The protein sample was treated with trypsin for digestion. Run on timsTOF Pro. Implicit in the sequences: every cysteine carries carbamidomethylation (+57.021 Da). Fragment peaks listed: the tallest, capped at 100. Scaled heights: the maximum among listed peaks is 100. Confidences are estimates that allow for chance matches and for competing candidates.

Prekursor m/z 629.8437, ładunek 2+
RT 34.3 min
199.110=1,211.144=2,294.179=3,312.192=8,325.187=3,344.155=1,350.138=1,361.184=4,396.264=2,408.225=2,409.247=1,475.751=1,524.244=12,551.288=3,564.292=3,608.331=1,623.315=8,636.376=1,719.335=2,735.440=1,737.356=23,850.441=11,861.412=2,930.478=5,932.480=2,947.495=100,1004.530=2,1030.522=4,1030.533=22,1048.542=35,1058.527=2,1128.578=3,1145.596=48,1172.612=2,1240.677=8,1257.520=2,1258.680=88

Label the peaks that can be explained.
y3	361.184
y4	524.244
y5	623.315
y6	737.356
y7	850.441
y8	947.495
y9	1048.542
y10	1145.596
b2	211.144
b3	312.192
b4	409.247
b6	636.376
b7	735.440
y3-NH3	344.155
y9-H2O	1030.533
y10-NH3	1128.578
y10-H2O++	564.292
b3-H2O	294.179
p	1258.680
int PIN	325.187

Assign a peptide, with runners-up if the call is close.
{"IPTPINVYGER": "99%"}

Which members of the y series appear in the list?
y3, y4, y5, y6, y7, y8, y9 and y10.

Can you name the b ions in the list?
b2, b3, b4, b6 and b7.

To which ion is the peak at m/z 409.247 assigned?
m/z: 409.247 | Ion: b4 | Description: the first 4 residues (IPTP), charge 1+